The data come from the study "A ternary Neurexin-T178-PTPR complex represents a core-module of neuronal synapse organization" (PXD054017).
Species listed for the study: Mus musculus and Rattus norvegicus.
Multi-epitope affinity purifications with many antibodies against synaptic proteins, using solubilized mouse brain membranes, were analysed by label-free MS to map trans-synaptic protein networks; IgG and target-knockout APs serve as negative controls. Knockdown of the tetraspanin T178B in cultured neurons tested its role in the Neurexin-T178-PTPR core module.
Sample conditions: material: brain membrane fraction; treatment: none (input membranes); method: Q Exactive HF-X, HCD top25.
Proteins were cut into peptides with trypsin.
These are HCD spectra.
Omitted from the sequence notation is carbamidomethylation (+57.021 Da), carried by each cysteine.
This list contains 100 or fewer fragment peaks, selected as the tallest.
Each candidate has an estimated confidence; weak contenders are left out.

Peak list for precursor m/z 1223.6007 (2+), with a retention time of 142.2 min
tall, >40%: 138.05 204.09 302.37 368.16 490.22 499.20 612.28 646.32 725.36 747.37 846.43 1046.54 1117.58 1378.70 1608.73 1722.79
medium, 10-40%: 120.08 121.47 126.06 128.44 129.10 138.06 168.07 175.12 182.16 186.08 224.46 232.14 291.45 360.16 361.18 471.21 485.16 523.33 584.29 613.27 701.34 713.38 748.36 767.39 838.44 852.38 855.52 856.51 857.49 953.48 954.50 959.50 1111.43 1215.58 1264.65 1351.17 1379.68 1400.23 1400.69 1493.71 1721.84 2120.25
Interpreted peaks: 175.12 y1 | 232.14 y2 | 361.18 y3 | 490.22 y4 | 646.32 y6 | 747.37 y7 | 846.43 y8 | 959.50 y9 | 1046.54 y10 | 1117.58 y11 | 1264.65 y12 | 1378.70 y13 | 1493.71 y14 | 1608.73 y15 | 1721.84 y16 | 368.16 b4 | 499.20 b5 | 612.28 b6 | 725.36 b7 | 838.44 b8 | 953.48 b9 | 471.21 a5 | 584.29 a6 | 120.08 immonium F | 613.27 b6 isotope | 748.36 y7 isotope | 954.50 b9 isotope | 1379.68 y13 isotope
Candidate: QAAD[-18.0106]MILLDDNFASIVTGVEEGR
Confidence: 60%